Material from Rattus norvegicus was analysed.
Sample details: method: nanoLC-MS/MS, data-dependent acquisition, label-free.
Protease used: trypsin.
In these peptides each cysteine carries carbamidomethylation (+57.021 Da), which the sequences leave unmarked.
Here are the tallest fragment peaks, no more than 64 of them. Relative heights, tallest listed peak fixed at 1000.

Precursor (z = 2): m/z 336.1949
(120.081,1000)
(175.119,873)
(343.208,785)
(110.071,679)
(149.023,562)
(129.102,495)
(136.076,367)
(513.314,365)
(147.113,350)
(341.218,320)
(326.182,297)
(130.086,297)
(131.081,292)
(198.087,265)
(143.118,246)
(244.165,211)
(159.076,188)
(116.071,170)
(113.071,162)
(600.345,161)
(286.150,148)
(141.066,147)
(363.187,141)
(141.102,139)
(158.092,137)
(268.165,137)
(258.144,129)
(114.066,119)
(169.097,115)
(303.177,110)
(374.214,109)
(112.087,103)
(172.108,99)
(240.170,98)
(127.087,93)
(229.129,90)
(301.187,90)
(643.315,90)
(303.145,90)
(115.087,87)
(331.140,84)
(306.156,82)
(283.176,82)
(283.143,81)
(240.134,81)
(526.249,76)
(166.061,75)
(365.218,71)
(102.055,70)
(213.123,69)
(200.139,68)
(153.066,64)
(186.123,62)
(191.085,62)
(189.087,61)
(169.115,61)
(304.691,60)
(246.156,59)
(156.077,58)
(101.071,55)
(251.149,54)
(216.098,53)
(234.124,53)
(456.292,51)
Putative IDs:
* ASGIPAR (confidence 99%)
Elemental formula: C28H50N10O9
Precursor error: -1.5 ppm
Explained intensity: 35%
Bond coverage: 6 of 6
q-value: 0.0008
Observed mass: 670.375 Da
Cleavage: one end was not made by the enzyme
Order not shown by the fragments: none
Identified fragments: 175.119 = y1; 343.208 = y3; 513.314 = y5; 326.182 = y3-17; 131.081 = a2; 198.087 = b3-18; 159.076 = b2; 600.345 = y6; 141.066 = b2-18; 158.092 = y1-17; 268.165 = int(GIP); 258.144 = int(SGI); 112.087 = imm(R-17); 229.129 = y2-17; 240.134 = int(SGI-18); 246.156 = y2; 216.098 = b3; 456.292 = y4